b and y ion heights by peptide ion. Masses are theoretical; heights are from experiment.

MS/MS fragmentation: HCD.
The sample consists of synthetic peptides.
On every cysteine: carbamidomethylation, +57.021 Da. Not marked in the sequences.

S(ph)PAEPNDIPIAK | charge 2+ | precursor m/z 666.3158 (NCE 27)
* {147.113, 130} <y(1)>
* {218.150, 60} <y(2)>
* {265.058, 70} <b(2)>
* {336.096, 170} <b(3)>
* {428.287, 390} <y(4)>
* {434.250, 120} <y(8)^2>
* {465.138, 140} <b(4)>
* {498.772, 70} <y(9)^2>
* {541.371, 100} <y(5)>
* {582.817, 50} <y(11)^2>
* {656.398, 30} <y(6)>
* {770.441, 40} <y(7)>
* {867.493, 999} <y(8)>
* {996.536, 500} <y(9)>
* {1067.573, 60} <y(10)>

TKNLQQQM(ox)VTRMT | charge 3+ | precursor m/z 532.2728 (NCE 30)
* {120.066, 130} <y(1)>
* {230.150, 430} <b(2)>
* {251.106, 70} <y(2)>
* {254.631, 10} <y(4)^2>
* {293.171, 100} <b(5)^2>
* {304.165, 20} <y(5)^2>
* {344.193, 160} <b(3)>
* {357.201, 170} <b(6)^2>
* {377.683, 70} <y(6)^2>
* {407.207, 220} <y(3)>
* {421.230, 130} <b(7)^2>
* {441.712, 80} <y(7)^2>
* {457.277, 180} <b(4)>
* {494.748, 100} <b(8)^2>
* {505.742, 70} <y(8)^2>
* {508.255, 999} <y(4)>
* {569.771, 70} <y(9)^2>
* {585.336, 230} <b(5)>
* {594.806, 30} <b(10)^2>
* {607.323, 919} <y(5)>
* {626.313, 20} <y(10)^2>
* {672.856, 50} <b(11)^2>
* {683.334, 30} <y(11)^2>
* {713.394, 130} <b(6)>
* {738.377, 30} <b(12)^2>
* {747.382, 50} <y(12)^2>
* {754.359, 549} <y(6)>
* {841.453, 80} <b(7)>
* {882.417, 170} <y(7)>
* {988.488, 20} <b(8)>
* {1010.476, 60} <y(8)>
* {1138.534, 30} <y(9)>

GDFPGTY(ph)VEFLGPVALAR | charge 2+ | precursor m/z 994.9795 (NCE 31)
* {175.119, 100} <y(1)>
* {246.156, 110} <y(2)>
* {320.124, 60} <b(3)>
* {359.240, 90} <y(3)>
* {417.177, 10} <b(4)>
* {430.277, 130} <y(4)>
* {575.246, 10} <b(6)>
* {626.398, 260} <y(6)>
* {683.420, 919} <y(7)>
* {796.504, 370} <y(8)>
* {818.276, 30} <b(7)>
* {835.421, 999} <y(15)^2>
* {908.955, 100} <y(16)^2>
* {917.344, 30} <b(8)>
* {943.572, 390} <y(9)>
* {1046.387, 10} <b(9)>
* {1072.615, 430} <y(10)>
* {1171.683, 300} <y(11)>
* {1414.713, 130} <y(12)>
* {1515.761, 50} <y(13)>
* {1572.782, 90} <y(14)>
* {1669.835, 30} <y(15)>

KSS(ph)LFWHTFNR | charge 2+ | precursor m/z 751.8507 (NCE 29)
* {175.119, 320} <y(1)>
* {216.134, 180} <b(2)>
* {289.162, 110} <y(2)>
* {430.712, 150} <y(6)^2>
* {436.230, 220} <y(3)>
* {537.278, 589} <y(4)>
* {560.788, 140} <y(8)^2>
* {644.287, 180} <y(9)^2>
* {674.337, 999} <y(5)>
* {860.416, 949} <y(6)>
* {1007.485, 759} <y(7)>
* {1120.569, 559} <y(8)>

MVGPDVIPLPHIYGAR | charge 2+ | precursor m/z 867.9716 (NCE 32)
* {175.119, 30} <y(1)>
* {231.116, 20} <b(2)>
* {303.178, 10} <y(3)>
* {466.241, 40} <y(4)>
* {500.217, 40} <b(5)>
* {512.290, 40} <y(9)^2>
* {568.832, 20} <y(10)^2>
* {579.325, 20} <y(5)>
* {599.286, 50} <b(6)>
* {712.370, 30} <b(7)>
* {716.384, 10} <y(6)>
* {724.406, 20} <y(13)^2>
* {752.917, 30} <y(14)^2>
* {813.437, 150} <y(7)>
* {926.521, 30} <y(8)>
* {1023.573, 999} <y(9)>
* {1136.657, 170} <y(10)>
* {1235.726, 30} <y(11)>
* {1350.753, 10} <y(12)>
* {1447.806, 10} <y(13)>
* {1504.827, 50} <y(14)>

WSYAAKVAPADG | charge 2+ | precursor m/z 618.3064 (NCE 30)
* {191.066, 370} <y(2)>
* {262.103, 50} <y(3)>
* {274.119, 519} <b(2)>
* {359.156, 999} <y(4)>
* {430.193, 230} <y(5)>
* {437.182, 110} <b(3)>
* {508.219, 70} <b(4)>
* {523.277, 20} <b(10)^2>
* {529.262, 30} <y(6)>
* {579.256, 60} <b(5)>
* {580.790, 20} <b(11)^2>
* {657.357, 170} <y(7)>
* {707.351, 40} <b(6)>
* {728.394, 330} <y(8)>
* {799.431, 480} <y(9)>
* {806.420, 100} <b(7)>
* {877.457, 330} <b(8)>
* {962.494, 599} <y(10)>
* {974.509, 80} <b(9)>
* {1045.547, 60} <b(10)>
* {1049.526, 350} <y(11)>

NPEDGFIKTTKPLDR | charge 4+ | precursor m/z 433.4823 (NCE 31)
* {175.119, 240} <y(1)>
* {212.103, 20} <b(2)>
* {250.645, 679} <y(4)^2>
* {290.146, 120} <y(2)>
* {314.692, 50} <y(5)^2>
* {320.194, 50} <y(8)^3>
* {357.889, 20} <y(9)^3>
* {365.216, 40} <y(6)^2>
* {403.230, 280} <y(3)>
* {406.912, 20} <y(10)^3>
* {415.740, 260} <y(7)^2>
* {425.919, 160} <y(11)^3>
* {464.261, 70} <y(12)^3>
* {479.788, 280} <y(8)^2>
* {500.283, 999} <y(4)>
* {507.275, 30} <y(13)^3>
* {536.330, 100} <y(9)^2>
* {539.626, 140} <y(14)^3>
* {609.864, 20} <y(10)^2>
* {628.378, 50} <y(5)>
* {638.375, 130} <y(11)^2>
* {695.888, 80} <y(12)^2>
* {729.425, 50} <y(6)>
* {760.409, 50} <y(13)^2>
* {830.473, 80} <y(7)>
* {958.568, 20} <y(8)>

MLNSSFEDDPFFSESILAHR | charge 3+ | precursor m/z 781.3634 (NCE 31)
* {175.119, 390} <y(1)>
* {245.132, 679} <b(2)>
* {312.178, 320} <y(2)>
* {359.175, 220} <b(3)>
* {383.215, 529} <y(3)>
* {446.207, 50} <b(4)>
* {456.749, 60} <y(8)^2>
* {496.299, 529} <y(4)>
* {530.283, 70} <y(9)^2>
* {609.383, 160} <y(5)>
* {652.343, 559} <y(11)^2>
* {696.415, 569} <y(6)>
* {709.857, 110} <y(12)^2>
* {767.370, 170} <y(13)^2>
* {825.458, 390} <y(7)>
* {831.892, 140} <y(14)^2>
* {905.426, 220} <y(15)^2>
* {912.490, 999} <y(8)>
* {948.942, 180} <y(16)^2>
* {992.458, 130} <y(17)^2>
* {1039.404, 150} <b(9)>
* {1049.479, 120} <y(18)^2>
* {1059.558, 609} <y(9)>
* {1206.627, 170} <y(10)>
* {1303.679, 769} <y(11)>
* {1418.706, 150} <y(12)>
* {1533.733, 70} <y(13)>
* {1662.776, 50} <y(14)>